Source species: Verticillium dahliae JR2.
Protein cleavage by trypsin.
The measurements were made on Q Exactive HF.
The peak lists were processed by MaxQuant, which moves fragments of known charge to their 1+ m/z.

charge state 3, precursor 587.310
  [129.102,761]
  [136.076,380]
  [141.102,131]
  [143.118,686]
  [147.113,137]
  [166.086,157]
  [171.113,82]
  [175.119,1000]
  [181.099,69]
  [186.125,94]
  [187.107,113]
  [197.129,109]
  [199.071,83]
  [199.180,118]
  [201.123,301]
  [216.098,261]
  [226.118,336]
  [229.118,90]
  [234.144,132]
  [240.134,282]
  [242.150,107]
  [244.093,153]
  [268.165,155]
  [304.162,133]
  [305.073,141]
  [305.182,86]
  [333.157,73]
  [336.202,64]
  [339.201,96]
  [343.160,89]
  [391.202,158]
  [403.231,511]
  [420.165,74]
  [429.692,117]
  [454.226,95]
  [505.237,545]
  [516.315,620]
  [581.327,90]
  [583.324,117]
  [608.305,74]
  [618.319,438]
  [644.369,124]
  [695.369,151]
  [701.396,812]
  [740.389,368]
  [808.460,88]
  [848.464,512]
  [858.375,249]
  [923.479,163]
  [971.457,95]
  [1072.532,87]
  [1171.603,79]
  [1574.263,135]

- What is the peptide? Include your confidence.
  MPQKLDAQFGQIVER, very strong

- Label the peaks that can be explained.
  * 175.119 = y1+
* 304.162 = y2+
* 333.157 = internal QFG
* 403.231 = y3+
* 516.315 = y4+
* 644.369 = y5+
* 701.396 = y6+
* 848.464 = y7+

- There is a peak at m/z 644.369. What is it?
  At m/z 644.369 the ion is y5+, which denotes the last 5 residues (QIVER), charge 1+.

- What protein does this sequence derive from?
  Biotin carboxylase (BJF96_g3229, A0AA44WMY0), residues 853 to 867 (other genes whose proteins hold it: 1).